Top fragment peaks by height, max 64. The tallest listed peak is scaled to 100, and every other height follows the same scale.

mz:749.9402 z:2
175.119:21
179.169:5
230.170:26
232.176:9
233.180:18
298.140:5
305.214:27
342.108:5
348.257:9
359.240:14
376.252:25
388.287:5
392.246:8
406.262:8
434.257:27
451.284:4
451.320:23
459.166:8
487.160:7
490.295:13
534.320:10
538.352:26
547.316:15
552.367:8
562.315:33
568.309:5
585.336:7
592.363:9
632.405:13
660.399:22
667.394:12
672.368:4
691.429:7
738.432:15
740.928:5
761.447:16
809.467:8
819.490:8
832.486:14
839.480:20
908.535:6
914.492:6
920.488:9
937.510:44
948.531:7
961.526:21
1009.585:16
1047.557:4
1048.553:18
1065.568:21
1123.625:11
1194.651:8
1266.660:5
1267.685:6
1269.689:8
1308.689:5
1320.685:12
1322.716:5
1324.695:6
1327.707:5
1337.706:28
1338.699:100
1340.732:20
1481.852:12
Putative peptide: [TMTpro]-ANGLTAESK[TMTpro]
Posterior probability: 99%
Mods: a TMTpro tag on the N-terminus and a TMTpro tag on K9 | Formula: C52[13C]14H113N13[15N]4O21 | Error: +0.7 ppm | Backbone bonds with an ion: 8 of 8 | Observed mass: 1497.866 Da | Residues the ladder does not order: none
Fragment matches:
175.119:21 ?
179.169:5 ?
230.170:26 ?
232.176:9 ?
233.180:18 ?
298.140:5 ?
305.214:27 intact tag
342.108:5 ?
348.257:9 a1
359.240:14 ?
376.252:25 b1
388.287:5 ?
392.246:8 ?
406.262:8 ?
434.257:27 ?
451.284:4 ?
451.320:23 y1
459.166:8 ?
487.160:7 ?
490.295:13 b2
534.320:10 ?
538.352:26 y2
547.316:15 b3
552.367:8 ?
562.315:33 y8 2+
568.309:5 ?
585.336:7 ?
592.363:9 ?
632.405:13 a4
660.399:22 b4
667.394:12 y3
672.368:4 ?
691.429:7 ?
738.432:15 y4
740.928:5 precursor-H2O 2+
761.447:16 b5
809.467:8 ?
819.490:8 ?
832.486:14 b6
839.480:20 y5
908.535:6 ?
914.492:6 ?
920.488:9 ?
937.510:44 ?
948.531:7 ?
961.526:21 b7
1009.585:16 y7
1047.557:4 ?
1048.553:18 b8
1065.568:21 ?
1123.625:11 y8
1194.651:8 ?
1266.660:5 ?
1267.685:6 ?
1269.689:8 ?
1308.689:5 ?
1320.685:12 ?
1322.716:5 ?
1324.695:6 ?
1327.707:5 ?
1337.706:28 ?
1338.699:100 ?
1340.732:20 ?
1481.852:12 ?

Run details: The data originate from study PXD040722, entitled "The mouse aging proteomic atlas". The sample was prepared from Mus musculus. The sample: strain: C57BL/6J; genotype: wild type; mixed in run: ages 6, 15, 24 and 30 months. Protein digestion was performed with trypsin. Which instrument? Orbitrap Fusion Lumos.